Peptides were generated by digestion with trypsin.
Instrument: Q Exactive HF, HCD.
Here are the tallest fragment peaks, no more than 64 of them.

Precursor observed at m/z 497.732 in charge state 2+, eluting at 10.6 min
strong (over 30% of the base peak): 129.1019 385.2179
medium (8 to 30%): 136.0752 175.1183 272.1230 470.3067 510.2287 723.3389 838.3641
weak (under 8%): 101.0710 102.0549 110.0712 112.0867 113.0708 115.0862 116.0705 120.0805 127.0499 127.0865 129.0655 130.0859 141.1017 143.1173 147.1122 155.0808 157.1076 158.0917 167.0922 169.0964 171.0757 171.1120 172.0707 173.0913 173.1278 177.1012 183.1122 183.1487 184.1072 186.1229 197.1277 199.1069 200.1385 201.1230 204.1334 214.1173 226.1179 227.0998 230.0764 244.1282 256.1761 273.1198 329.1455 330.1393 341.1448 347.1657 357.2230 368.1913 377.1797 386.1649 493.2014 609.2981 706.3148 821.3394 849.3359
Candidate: (cam)-VDNVYGDR
Est. probability: 90%
PTMs: carbamidomethylation on the N-terminus | Molecular formula: C41H63N13O16 | Calculated monoisotopic mass: 993.4516 Da | Cleavages seen: 6 of 7 | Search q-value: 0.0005 | Observed mass: 993.449 Da | Order taken from the database: G6-D7
Fragment ions:
* 129.1019 = a1
* 175.1183 = y1
* 723.3389 = y6
* 838.3641 = y7
* 510.2287 = y4
* 136.0752 = immonium Y
* 272.1230 = b2
* 347.1657 = y3
* 609.2981 = y5
* 244.1282 = a2
* 386.1649 = b3
* 158.0917 = y1-17
* 186.1229 = NV-28 internal
* 112.0867 = immonium R-17
* 493.2014 = y4-17
* 230.0764 = DN internal
* 330.1393 = y3-17
* 821.3394 = y7-17
* 706.3148 = y6-17
* 214.1173 = NV internal
* 273.1198 = y2-17
* 329.1455 = DNV internal
* 157.1076 = y1-18
* 377.1797 = NVY internal